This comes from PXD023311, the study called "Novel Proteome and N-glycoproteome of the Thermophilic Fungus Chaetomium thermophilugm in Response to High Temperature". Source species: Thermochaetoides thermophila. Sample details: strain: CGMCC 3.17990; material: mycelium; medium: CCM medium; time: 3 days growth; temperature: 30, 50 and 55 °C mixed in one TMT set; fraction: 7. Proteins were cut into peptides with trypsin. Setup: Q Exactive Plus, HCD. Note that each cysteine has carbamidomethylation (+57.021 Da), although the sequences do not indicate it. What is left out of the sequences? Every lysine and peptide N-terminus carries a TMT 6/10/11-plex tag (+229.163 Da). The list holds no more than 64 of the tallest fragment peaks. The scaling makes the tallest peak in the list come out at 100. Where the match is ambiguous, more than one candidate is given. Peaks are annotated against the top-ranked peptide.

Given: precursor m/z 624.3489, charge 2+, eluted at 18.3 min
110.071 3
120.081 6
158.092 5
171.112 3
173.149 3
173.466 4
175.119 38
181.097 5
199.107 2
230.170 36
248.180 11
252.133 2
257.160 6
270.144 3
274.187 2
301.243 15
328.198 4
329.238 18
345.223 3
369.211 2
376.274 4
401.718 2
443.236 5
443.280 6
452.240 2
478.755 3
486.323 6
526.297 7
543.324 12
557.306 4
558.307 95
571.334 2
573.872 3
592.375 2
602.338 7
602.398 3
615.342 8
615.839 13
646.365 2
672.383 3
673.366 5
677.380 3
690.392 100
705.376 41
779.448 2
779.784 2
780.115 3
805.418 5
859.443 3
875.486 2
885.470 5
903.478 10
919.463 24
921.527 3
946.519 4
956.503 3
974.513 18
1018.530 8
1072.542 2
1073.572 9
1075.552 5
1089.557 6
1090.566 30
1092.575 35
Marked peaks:
175.119 y1 +R
274.187 y2 +V
345.223 y3 +A
543.324 y5 +PT
690.392 y6 +F
805.418 y7 +D
919.463 y8 +N
329.238 b1 +V
443.280 b2 +N
558.307 b3 +D
705.376 b4 +F
903.478 b6 +PT
974.513 b7 +A
1073.572 b8 +V
158.092 y1-NH3
257.160 y2-NH3
328.198 y3-NH3
526.297 y5-NH3
672.383 y6-H2O
673.366 y6-NH3
885.470 b6-H2O
956.503 b7-H2O
301.243 a1
677.380 a4
875.486 a6
946.519 a7
615.342 p-H2O++
615.839 p-NH3++
171.112 int. AV
181.097 int. PT-H2O
199.107 int. PT
252.133 int. PTA-H2O
270.144 int. PTA
369.211 int. PTAV
120.081 imm F
230.170 cleaved tag
ID: VNDFPTAVR (almost certain)
Mass error: -3.2 ppm
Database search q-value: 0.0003
Organism: Chaetomium thermophilum
Stretches of unproven order: P5-T6